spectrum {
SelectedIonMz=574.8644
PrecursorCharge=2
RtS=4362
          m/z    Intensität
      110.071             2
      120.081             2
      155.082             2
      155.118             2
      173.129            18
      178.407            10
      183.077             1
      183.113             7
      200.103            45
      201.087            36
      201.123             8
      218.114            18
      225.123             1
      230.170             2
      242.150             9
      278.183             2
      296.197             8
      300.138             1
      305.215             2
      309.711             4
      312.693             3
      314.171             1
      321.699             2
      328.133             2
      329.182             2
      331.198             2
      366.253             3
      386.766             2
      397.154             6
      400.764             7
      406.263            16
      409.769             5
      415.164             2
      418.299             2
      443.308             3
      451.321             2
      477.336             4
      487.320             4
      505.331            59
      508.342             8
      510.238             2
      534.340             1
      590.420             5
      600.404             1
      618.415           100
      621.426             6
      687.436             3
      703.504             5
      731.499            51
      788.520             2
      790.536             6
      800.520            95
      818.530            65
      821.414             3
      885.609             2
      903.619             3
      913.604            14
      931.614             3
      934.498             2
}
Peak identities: 218.11 y2 +QA | 331.20 y3 +I | 406.26 b1 +(tmtpro)-T | 505.33 b2 +V | 618.42 b3 +L | 731.50 b4 +L | 818.53 b5 +S | 931.61 b6 +I | 200.10 y2-H2O | 201.09 y2-NH3 | 314.17 y3-NH3 | 487.32 b2-H2O | 600.40 b3-H2O | 800.52 b5-H2O | 913.60 b6-H2O | 477.34 a2 | 590.42 a3 | 703.50 a4 | 790.54 a5 | 903.62 a6 | 173.13 int(LS-CO) | 183.11 int(LS-H2O) | 201.12 int(LS) | 242.15 int(IQ) | 329.18 int(SIQ) | 305.22 whole tag
Possible sequences:
  (tmtpro)-TVLLSIQA, probability 65%
  (tmtpro)-TVLLSLQA, probability 30%
Neutral mass: 1147.714 Da

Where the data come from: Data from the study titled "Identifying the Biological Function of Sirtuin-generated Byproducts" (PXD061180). Sample origin: Homo sapiens. The sample: strain: HCT116; material: cell lysate; extract: soluble fraction after 48-58 °C heat gradient; multiplexed treatments: water control, O-acetyl-ADP-ribose, ADP-ribose, nicotinamide, NAD, AMP (1 mM each). Proteins were proteolysed with trypsin. Instrument and fragmentation method: Orbitrap Fusion Lumos, HCD.